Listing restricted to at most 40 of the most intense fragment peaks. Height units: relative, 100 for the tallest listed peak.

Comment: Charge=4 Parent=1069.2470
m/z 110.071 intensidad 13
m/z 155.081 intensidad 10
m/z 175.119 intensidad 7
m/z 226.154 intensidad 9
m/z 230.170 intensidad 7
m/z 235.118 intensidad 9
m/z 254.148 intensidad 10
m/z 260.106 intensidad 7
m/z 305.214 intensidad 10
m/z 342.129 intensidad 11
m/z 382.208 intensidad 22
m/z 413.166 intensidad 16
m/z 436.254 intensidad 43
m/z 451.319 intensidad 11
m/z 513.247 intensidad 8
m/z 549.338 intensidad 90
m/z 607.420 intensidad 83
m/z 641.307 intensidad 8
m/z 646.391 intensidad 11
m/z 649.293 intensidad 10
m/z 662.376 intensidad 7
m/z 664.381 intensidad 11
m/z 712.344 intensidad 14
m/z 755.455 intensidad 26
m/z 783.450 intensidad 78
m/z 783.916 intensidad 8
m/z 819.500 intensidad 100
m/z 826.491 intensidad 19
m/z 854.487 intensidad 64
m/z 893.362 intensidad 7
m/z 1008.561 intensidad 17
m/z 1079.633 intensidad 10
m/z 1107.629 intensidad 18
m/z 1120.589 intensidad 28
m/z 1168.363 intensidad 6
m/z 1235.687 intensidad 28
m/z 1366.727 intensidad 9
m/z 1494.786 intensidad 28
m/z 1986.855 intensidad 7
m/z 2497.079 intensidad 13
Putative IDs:
1) [+304.2071]-MLPHAPGVQMQAIPEDAVHEDS[+79.9663]GDEDGEDPDK[+304.2071]R (prob. 90%)
Chemical formula: C164[13C]14H280N45[15N]4O66PS2
Calculated monoisotopic mass: 4272.9590 Da
Error: -0.0 ppm
Explained intensity: 90%
Bond coverage: 14 of 32
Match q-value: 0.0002
Source protein: Histone deacetylase 2 (Hdac2, P70288)
Location: 373-405
Species: Mus musculus
Residues whose order the peaks leave open: P6-G7, A12-D26, G27-D29, P30-D31
Matched peaks:
110.071	H immonium
155.081	internal PG
175.119	y1
235.118	internal PH
254.148	internal PGV
260.106	internal QM
305.214	tag ion
342.129	internal PED
382.208	internal PGVQ
413.166	internal PEDA
436.254	b1
513.247	internal PGVQM
549.338	b2
607.420	y2
641.307	internal PGVQMQ
646.391	b3
649.293	internal PEDAVH
755.455	a4
783.450	b4
819.500	y4
826.491	a5
854.487	b5
1008.561	b7
1079.633	a8
1107.629	b8
1120.589	y7
1235.687	b9
1366.727	b10
1494.786	b11
1986.855	y15-H3PO4

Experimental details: Taxonomy: Mus musculus. Sample details: material: chondrocytes; extract: phosphopeptide enriched (Fe-NTA); fraction: 08. The peptides come from proteins digested with trypsin. MS instrument: Orbitrap Fusion Lumos.